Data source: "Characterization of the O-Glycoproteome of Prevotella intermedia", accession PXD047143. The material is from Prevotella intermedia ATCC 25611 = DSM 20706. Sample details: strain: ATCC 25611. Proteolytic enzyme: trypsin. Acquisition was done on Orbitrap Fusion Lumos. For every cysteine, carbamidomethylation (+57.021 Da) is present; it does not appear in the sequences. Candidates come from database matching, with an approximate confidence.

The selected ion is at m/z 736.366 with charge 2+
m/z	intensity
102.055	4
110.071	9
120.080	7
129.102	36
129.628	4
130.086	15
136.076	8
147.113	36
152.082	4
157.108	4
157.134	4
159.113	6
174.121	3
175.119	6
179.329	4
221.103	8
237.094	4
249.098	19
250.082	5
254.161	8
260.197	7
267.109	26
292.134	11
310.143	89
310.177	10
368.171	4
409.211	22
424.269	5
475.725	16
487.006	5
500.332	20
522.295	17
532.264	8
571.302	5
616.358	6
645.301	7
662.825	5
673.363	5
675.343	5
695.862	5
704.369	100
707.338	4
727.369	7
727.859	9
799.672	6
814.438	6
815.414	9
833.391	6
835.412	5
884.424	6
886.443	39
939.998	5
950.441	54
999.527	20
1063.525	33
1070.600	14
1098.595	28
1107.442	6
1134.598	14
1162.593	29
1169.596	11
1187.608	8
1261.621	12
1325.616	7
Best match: RPGLM[+15.9949]YTDLVM[+31.9898]K - highly likely
Elemental formula: C63H106N16O20S2; Theoretical neutral mass: 1470.7211 Da; Observed mass: 1470.717 Da; Order not shown by the fragments: R1-P2, G3-L4, Y6-T7
Matched peaks: y1-H2O = 129.102, y1-NH3 = 130.086, imm(Y) = 136.076, y1 = 147.113, b2 = 254.161, y2-H2O = 292.134, y2 = 310.143, y3 = 409.211, b4 = 424.269, b8++ = 475.725, y4 = 522.295, b9++ = 532.264, b5 = 571.302, precursor-CH4SO++ = 704.369, precursor-H2O++ = 727.369, precursor-NH3++ = 727.859, b7 = 835.412, b8-CH4SO = 886.443, b8 = 950.441, b9-CH4SO = 999.527, b9 = 1063.525, b10-CH4SO = 1098.595, a10 = 1134.598, b10 = 1162.593, b11-CH4SO = 1261.621, b11 = 1325.616